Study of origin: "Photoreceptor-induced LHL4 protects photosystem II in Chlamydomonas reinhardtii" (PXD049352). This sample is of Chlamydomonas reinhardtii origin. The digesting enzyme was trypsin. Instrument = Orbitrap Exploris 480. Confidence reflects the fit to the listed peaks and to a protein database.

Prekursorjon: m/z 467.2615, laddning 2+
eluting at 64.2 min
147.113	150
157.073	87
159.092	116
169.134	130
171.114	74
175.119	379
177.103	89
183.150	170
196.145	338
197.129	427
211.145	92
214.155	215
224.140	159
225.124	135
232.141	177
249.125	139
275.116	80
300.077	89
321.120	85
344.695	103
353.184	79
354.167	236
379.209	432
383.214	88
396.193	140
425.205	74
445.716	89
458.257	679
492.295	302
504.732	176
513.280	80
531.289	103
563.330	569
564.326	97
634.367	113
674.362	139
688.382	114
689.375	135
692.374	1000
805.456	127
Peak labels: 175.12 is y1 | 214.16 is a2 | 224.14 is b2-H2O | 225.12 is b2-NH3 | 232.14 is y2 | 353.18 is b3-H2O | 354.17 is b3-NH3 | 379.21 is y3 | 425.21 is b4-NH3 | 458.26 is prec-H2O²⁺ | 492.30 is y4 | 563.33 is y5 | 674.36 is y6-H2O | 692.37 is y6 | 805.46 is y7
Candidates:
#1 QLEALFGR (confidence 99%)
Modified residues: none; Calculated monoisotopic mass: 932.5080 Da; Matched intensity: 59%; Backbone bonds with an ion: 7 of 7; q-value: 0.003; From protein: Proline dehydrogenase (CHLRE_01g036850v5, A0A2K3E796); Protein positions: 344-351; Organism: Chlamydomonas reinhardtii; Measured neutral mass: 932.508 Da; Order not shown by the fragments: none